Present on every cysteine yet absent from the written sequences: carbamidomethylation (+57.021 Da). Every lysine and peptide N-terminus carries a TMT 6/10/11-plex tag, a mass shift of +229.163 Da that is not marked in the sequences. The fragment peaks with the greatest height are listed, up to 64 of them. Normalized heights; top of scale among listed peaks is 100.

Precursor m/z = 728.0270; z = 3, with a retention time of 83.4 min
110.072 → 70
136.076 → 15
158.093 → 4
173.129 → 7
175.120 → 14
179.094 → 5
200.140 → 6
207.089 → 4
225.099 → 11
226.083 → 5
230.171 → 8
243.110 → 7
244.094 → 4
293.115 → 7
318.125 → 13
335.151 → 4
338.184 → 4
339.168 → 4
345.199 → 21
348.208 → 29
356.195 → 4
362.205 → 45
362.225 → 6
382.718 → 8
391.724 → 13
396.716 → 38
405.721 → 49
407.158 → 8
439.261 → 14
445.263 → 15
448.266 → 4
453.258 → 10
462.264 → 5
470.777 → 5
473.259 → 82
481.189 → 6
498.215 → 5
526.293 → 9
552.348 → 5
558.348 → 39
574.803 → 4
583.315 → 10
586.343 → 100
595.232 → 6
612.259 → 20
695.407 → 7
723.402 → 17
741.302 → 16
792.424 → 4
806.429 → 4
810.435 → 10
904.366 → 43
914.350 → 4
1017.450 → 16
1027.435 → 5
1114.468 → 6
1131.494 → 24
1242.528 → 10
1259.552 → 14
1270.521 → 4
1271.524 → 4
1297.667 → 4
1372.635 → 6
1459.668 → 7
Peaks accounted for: 586.34 (b3), 473.26 (b2), 110.07 (H immonium), 405.72 (b5^2), 362.21 (b4^2), 904.37 (y6), 558.35 (a3), 396.72 (b5-H2O^2), 1131.49 (y8), 345.20 (b1), 612.26 (y4), 723.40 (b4), 741.30 (y5), 1017.45 (y7), 136.08 (Y immonium), 445.26 (a2), 175.12 (y1), 1259.55 (y9), 318.13 (y2-NH3), 225.10 (HS internal), 583.32 (b8^2), 1242.53 (y9-NH3), 453.26 (b6-H2O^2), 810.44 (b5), 526.29 (b7^2), 230.17 (tag ion), 407.16 (YEN internal), 695.41 (a4), 243.11 (QN internal), 293.12 (YE internal), 1459.67 (y11), 595.23 (y4-NH3), 1372.64 (y10), 1114.47 (y8-NH3), 481.19 (y3-NH3), 498.22 (y3), 462.26 (b6^2), 226.08 (EN-H2O internal), 335.15 (y2), 207.09 (HS-H2O internal), 792.42 (b5-H2O), 158.09 (y1-NH3), 356.20 (LQN internal), 574.80 (b8-NH3^2), 244.09 (EN internal), 338.18 (IHS internal)
Plausible peptides: {"DQIHSLQNIYENYCR": 0.99}
Mods: only the fixed ones
Precursor error: +5.3 ppm
Matched intensity: 86%
Bond coverage: 14 of 14
From protein: Flagellar motor switch protein FliM (Dhaf_4143, B8FTQ9)
Residues: 50-64
Taxon: Desulfitobacterium hafniense
Stretches of unproven order: none

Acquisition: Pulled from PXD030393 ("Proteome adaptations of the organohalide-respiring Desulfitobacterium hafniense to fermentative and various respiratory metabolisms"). The biological source of the sample is Desulfitobacterium hafniense DCB-2. The sample: strain: DCB-2; material: cells; extract: OFF-Gel peptide fraction; fraction: 05. Enzymatic digestion was performed using trypsin. Recorded with HCD fragmentation (instrument: Orbitrap Fusion Lumos).